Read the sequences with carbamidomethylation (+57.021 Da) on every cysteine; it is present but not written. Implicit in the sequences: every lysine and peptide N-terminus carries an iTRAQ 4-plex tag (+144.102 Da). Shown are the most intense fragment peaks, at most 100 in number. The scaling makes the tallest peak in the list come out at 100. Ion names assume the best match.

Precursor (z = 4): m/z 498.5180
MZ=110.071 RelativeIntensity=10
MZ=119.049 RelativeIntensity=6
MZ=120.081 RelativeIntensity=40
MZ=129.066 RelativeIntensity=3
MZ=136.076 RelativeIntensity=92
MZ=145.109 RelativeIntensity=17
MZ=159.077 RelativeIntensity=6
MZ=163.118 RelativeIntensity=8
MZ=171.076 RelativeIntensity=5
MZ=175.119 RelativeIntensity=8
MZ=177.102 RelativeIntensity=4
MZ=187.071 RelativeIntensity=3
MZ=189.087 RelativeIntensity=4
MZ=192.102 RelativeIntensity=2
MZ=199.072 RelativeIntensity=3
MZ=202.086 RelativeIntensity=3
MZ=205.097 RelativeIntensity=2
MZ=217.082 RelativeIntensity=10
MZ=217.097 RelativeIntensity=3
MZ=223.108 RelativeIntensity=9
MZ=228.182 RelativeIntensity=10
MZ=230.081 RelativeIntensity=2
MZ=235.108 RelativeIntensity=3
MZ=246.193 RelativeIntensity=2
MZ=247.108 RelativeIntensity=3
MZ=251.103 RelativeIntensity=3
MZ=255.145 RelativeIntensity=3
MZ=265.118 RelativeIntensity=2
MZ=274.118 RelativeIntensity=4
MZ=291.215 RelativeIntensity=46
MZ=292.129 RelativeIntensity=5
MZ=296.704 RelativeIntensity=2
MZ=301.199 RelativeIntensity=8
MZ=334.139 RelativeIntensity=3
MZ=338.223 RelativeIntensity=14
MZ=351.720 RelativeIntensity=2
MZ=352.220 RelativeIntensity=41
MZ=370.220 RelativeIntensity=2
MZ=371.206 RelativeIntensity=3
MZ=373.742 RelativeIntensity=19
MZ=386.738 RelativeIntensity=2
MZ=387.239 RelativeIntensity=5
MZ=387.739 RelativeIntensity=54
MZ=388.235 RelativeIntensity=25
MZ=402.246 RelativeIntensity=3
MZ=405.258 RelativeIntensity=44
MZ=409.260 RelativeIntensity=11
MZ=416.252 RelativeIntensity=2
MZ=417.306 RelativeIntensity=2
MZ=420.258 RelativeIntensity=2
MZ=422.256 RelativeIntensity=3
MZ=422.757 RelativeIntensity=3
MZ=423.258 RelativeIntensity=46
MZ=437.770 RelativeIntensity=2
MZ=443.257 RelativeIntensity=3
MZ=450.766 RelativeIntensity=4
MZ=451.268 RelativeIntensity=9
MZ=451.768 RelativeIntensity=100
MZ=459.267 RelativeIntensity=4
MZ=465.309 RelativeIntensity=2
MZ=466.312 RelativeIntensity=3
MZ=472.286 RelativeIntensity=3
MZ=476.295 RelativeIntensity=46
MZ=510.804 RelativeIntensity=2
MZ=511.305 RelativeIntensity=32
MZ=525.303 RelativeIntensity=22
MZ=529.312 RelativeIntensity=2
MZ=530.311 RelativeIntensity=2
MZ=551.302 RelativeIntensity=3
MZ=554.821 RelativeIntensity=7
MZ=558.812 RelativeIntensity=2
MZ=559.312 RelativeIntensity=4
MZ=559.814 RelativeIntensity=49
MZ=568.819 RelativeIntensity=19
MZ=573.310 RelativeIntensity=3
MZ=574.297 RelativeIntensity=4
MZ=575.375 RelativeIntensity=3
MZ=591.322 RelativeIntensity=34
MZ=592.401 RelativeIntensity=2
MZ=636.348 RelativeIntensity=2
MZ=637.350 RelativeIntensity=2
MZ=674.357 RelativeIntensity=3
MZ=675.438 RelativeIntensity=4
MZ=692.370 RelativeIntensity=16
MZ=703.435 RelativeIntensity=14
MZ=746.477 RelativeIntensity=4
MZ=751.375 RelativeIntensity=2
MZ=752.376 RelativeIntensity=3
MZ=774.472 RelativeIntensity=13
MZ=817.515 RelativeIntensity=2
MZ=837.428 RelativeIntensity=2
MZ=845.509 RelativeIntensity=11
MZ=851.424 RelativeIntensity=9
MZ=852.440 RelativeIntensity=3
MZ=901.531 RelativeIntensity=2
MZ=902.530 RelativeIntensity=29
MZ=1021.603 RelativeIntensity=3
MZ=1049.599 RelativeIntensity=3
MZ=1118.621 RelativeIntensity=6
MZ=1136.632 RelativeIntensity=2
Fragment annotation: 291.215 -> y1 +K; 405.258 -> y2 +N; 476.295 -> y3 +A; 591.322 -> y4 +D; 692.370 -> y5 +T; 417.306 -> b1 +K; 575.375 -> b3 +TG; 703.435 -> b4 +Q; 352.220 -> b4^2; 774.472 -> b5 +A; 387.739 -> b5^2; 845.509 -> b6 +A; 423.258 -> b6^2; 902.530 -> b7 +G; 451.768 -> b7^2; 1049.599 -> b8 +F; 525.303 -> b8^2; 1136.632 -> b9 +S; 568.819 -> b9^2; 388.235 -> y2-NH3; 459.267 -> y3-NH3; 573.310 -> y4-H2O; 574.297 -> y4-NH3; 674.357 -> y5-H2O; 837.428 -> y6-H2O; 443.257 -> b7-NH3^2; 1118.621 -> b9-H2O; 559.814 -> b9-H2O^2; 675.438 -> a4; 746.477 -> a5; 817.515 -> a6; 1021.603 -> a8; 129.066 -> internal AG; 159.077 -> internal TG; 177.102 -> internal GF-CO; 187.071 -> internal DA; 189.087 -> internal TD-CO; 199.072 -> internal TD-H2O; 205.097 -> internal GF; 217.082 -> internal TD; 217.097 -> internal FS-H2O; 223.108 -> internal SY-CO; 235.108 -> internal FS; 247.108 -> internal YT-H2O; 251.103 -> internal SY; 265.118 -> internal YT; 274.118 -> internal GFS-H2O; 292.129 -> internal GFS; 120.081 -> immonium F; 136.076 -> immonium Y; 145.109 -> tag ion
Match: KTGQAAGFSYTDANK
Conf.: very strong, 99%
Modifications: only the fixed ones; Intensity explained: 78%; Backbone bonds with an ion: 13 of 14; Taxon: Mus musculus; Order not shown by the fragments: T2-G3

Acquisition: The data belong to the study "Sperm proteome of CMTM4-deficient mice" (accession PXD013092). Sample from Mus musculus. Sample conditions: material: sperm; itraq mix: Cmtm4 knockout and wild type. Enzyme used for proteolysis: trypsin. The measurements were made on Q Exactive.